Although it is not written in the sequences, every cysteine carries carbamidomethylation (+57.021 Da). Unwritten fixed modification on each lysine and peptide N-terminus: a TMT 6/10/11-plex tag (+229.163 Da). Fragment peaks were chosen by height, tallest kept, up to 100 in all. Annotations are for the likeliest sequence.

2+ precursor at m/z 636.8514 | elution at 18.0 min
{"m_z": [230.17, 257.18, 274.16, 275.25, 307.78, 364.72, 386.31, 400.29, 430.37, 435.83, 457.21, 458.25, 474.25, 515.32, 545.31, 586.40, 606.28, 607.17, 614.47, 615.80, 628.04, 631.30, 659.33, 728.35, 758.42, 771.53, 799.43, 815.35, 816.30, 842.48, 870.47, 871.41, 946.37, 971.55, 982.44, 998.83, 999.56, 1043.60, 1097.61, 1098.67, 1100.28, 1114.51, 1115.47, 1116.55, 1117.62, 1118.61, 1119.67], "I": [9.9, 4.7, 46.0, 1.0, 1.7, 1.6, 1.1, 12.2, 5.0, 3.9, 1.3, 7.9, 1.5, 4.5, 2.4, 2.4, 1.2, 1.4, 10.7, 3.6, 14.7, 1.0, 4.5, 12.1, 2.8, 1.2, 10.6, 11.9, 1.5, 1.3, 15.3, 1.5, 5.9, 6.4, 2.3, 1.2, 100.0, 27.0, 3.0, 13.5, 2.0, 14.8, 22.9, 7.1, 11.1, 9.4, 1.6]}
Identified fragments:
mz,ion
274.16,y(2) +VR
474.25,y(4) +AE
545.31,y(5) +A
659.33,y(6) +N
758.42,y(7) +V
815.35,y(8) +G
946.37,y(9) +M
458.25,b(2) +PM
515.32,b(3) +G
614.47,b(4) +V
728.35,b(5) +N
799.43,b(6) +A
870.47,b(7) +A
999.56,b(8) +E
1098.67,b(9) +V
257.18,y(2)-NH3
982.44,b(8)-NH3
430.37,a(2)
586.40,a(4)
971.55,a(8)
628.04,prec-H2O(2+)
816.30,y(8) iso1
871.41,b(7) iso1
Candidate sequences: {"PMGVNAAEVR": "firm, 99%"}
Mods: only the fixed ones
Theoretical neutral mass: 1271.6859 Da
Precursor mass error: +1.8 ppm
Intensity explained: 67%
Protein: Trans-1,2-dihydrobenzene-1,2-diol dehydrogenase (Dhdh, Q9DBB8)
Measured neutral mass: 1271.688 Da
Order taken from the database: none

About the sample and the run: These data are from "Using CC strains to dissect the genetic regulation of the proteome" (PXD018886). The sample material stems from Mus musculus. Experimental condition: material: liver; strain: Collaborative Cross inbred strains (mixed); mixed: 10 Collaborative Cross mice of both sexes plus pooled reference channel. Digestion of the proteins employed trypsin. Instrument used: Orbitrap Fusion Lumos. Fragmentation used: CID. Expect fragment mass errors of up to 0.5 m/z.